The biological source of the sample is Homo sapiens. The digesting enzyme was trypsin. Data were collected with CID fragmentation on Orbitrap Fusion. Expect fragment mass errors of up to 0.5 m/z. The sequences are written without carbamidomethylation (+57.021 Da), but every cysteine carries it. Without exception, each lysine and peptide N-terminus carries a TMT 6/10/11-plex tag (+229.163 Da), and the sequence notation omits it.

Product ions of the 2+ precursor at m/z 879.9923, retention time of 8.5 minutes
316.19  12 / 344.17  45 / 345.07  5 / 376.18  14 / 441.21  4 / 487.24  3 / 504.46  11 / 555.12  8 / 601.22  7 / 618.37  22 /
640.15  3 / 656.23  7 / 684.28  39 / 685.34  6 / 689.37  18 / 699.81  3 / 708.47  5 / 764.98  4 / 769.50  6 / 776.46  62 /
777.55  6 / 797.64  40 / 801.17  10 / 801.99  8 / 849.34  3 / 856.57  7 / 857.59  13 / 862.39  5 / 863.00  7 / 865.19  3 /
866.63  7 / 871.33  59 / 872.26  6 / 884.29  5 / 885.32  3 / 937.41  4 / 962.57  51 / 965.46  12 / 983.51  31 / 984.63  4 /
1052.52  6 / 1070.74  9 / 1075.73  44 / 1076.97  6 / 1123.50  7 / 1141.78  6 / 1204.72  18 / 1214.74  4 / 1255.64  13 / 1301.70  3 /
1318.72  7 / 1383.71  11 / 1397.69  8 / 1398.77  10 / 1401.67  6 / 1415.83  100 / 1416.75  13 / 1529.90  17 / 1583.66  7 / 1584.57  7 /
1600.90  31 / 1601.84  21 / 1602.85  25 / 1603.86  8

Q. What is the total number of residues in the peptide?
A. 12 residues long.

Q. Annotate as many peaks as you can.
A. 316.19 -> a(1) | 344.17 -> b(1) | 376.18 -> y(1) | 441.21 -> b(2) | 487.24 -> y(2)-17 | 504.46 -> y(2) | 555.12 -> b(3) | 618.37 -> y(3) | 684.28 -> b(4) | 685.34 -> b(4) 13C | 689.37 -> y(4) | 708.47 -> y(11)^2 | 769.50 -> a(5) | 776.46 -> y(5) | 777.55 -> y(5) 13C | 797.64 -> b(5) | 856.57 -> a(6) | 857.59 -> y(6)-18 | 871.33 -> parent-18^2 | 962.57 -> y(7) | 965.46 -> b(7)-18 | 983.51 -> b(7) | 984.63 -> b(7) 13C | 1052.52 -> b(8)-18 | 1070.74 -> b(8) | 1075.73 -> y(8) | 1123.50 -> b(9)-18 | 1141.78 -> b(9) | 1204.72 -> y(9) | 1255.64 -> b(10) | 1301.70 -> y(10)-17 | 1318.72 -> y(10) | 1383.71 -> b(11) | 1397.69 -> y(11)-18 | 1398.77 -> y(11)-17 | 1415.83 -> y(11) | 1416.75 -> y(11) 13C

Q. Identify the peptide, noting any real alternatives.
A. NPNELSVSANQK (99%)

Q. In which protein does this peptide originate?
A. Dynamin-binding protein (DNMBP, Q6XZF7), residues 1528 to 1539.

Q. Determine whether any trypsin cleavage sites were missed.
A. None were missed.

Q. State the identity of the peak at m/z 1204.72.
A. The peak at m/z 1204.72 is the ion y(9), which here means the last 9 residues (ELSVSANQK), charge 1+.